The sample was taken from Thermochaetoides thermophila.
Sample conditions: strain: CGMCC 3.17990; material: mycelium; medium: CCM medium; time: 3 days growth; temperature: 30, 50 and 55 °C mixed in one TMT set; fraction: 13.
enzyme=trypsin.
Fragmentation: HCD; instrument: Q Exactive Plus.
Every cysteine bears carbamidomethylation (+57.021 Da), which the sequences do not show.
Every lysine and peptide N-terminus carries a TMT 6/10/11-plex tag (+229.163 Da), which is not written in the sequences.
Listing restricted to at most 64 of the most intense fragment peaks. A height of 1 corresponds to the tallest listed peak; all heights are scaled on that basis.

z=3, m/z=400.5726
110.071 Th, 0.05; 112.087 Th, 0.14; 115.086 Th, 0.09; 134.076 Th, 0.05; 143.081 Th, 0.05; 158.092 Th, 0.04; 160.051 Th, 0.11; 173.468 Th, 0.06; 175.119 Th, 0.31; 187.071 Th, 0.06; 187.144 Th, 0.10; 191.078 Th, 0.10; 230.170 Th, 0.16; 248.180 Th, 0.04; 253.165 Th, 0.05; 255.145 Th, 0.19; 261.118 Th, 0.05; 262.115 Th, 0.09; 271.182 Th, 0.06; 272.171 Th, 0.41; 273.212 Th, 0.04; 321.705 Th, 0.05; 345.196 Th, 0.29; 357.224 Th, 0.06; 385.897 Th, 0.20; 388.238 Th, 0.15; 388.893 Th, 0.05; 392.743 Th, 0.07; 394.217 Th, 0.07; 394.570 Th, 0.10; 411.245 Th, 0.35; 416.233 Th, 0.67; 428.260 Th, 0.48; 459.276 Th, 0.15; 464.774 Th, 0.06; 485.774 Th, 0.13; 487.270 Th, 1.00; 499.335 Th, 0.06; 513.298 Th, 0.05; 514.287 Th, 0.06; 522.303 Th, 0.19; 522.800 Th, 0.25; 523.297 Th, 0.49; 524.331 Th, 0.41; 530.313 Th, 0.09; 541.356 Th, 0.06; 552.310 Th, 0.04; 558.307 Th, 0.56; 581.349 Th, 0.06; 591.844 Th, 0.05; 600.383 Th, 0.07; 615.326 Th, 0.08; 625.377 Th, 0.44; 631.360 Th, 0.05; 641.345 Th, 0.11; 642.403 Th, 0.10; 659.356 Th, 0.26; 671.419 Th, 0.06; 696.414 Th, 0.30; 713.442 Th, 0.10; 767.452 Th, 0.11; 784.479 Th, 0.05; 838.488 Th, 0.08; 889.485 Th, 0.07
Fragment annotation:
ion	m/z
imm(R-NH3)	112.087
internal-AA-CO	115.086
internal-AA	143.081
y1-NH3+	158.092
y1+	175.119
intact tag	230.170
y2-NH3+	255.145
y4++	271.182
y2+	272.171
y5++	321.705
b1+	345.196
y6++	357.224
a2+	388.238
y7++	392.743
precursor-H2O+++	394.570
y3-NH3+	411.245
b2+	416.233
y8++	428.260
a3+	459.276
b7++	464.774
b3+	487.270
b8++	513.298
y4-NH3+	524.331
a4+	530.313
y4+	541.356
b4+	558.307
y5-NH3+	625.377
a5+	631.360
b5-H2O+	641.345
y5+	642.403
b5+	659.356
y6-NH3+	696.414
y6+	713.442
y7-NH3+	767.452
y7+	784.479
y8-NH3+	838.488
Interpretation: DAAATIRPR [0.99]
PTMs: only the fixed ones; Formula: C48[13C]4H91N16[15N]O15; Calculated mass: 1198.6985 Da; Share of listed intensity explained: 74%; Backbone bonds with an ion: 7 of 8; Taxon: Chaetomium thermophilum; Observed mass: 1198.696 Da; Stretches of unproven order: I6-R7